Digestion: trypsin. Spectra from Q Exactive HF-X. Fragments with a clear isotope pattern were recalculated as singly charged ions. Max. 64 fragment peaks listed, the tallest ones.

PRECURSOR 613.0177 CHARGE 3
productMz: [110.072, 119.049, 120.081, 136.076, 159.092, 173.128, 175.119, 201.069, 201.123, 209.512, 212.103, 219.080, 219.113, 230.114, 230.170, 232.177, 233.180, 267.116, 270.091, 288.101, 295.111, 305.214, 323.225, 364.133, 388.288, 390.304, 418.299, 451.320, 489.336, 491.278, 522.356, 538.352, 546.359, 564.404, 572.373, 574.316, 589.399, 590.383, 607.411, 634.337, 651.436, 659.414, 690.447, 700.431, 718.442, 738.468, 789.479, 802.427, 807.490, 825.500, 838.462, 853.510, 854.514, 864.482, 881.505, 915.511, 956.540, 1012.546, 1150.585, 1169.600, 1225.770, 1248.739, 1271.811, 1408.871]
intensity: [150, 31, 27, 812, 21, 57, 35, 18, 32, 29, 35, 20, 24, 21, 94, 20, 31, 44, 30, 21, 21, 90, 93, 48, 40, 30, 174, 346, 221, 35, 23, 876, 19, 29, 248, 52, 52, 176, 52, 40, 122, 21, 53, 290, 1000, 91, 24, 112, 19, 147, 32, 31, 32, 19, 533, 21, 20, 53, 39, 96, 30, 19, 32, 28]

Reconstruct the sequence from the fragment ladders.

A neutral mass of 1836.031 Da follows from the precursor at m/z 613.0177 with charge 3+.

From a start of water plus a proton (19.018), the y ions read from the C-terminal end:
y1 451.320: +432.302 = K(+304.21)
y2 538.352: +87.032 = S
y3 651.436: +113.084 = L/I
y4 738.468: +87.032 = S
y5 825.500: +87.032 = S
y6 956.540: +131.040 = M
Gap from the last y ion to MH+: 880.50 = a gap, not read here

b ladder, starting at 1.007 for a proton, read from the N-terminus:
b1 418.299: +417.292 = L/I with the terminal +304.21
b2 489.336: +71.037 = A
b3 590.383: +101.047 = T
b4 718.442: +128.059 = Q
b5 881.505: +163.063 = Y
b6 1012.546: +131.041 = M

Answer: the peptide is (tmtpro)-LATQYMSSISK(tmtpro), with calculated mass 1836.031 Da. The ladders do not distinguish L from I.

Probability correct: 0.99
Annotation: imm Y (136.076) | internal SI-CO (173.128) | internal MS-H2O (201.069) | internal SI (201.123) | internal TQ-H2O (212.103) | internal MS (219.080) | internal TQ (230.114) | internal YM-CO (267.116) | internal YM (295.111) | cleaved tag (305.214) | a(1) (390.304) | b(1) (418.299) | y(1) (451.320) | b(2) (489.336) | y(2) (538.352) | b(3)-H2O (572.373) | b(3) (590.383) | y(3) (651.436) | a(4) (690.447) | b(4)-H2O (700.431) | b(4) (718.442) | y(4) (738.468) | y(5)-H2O (807.490) | y(5) (825.500) | a(5) (853.510) | a(5) iso1 (854.514) | b(5)-NH3 (864.482) | b(5) (881.505) | y(6) (956.540) | b(6) (1012.546)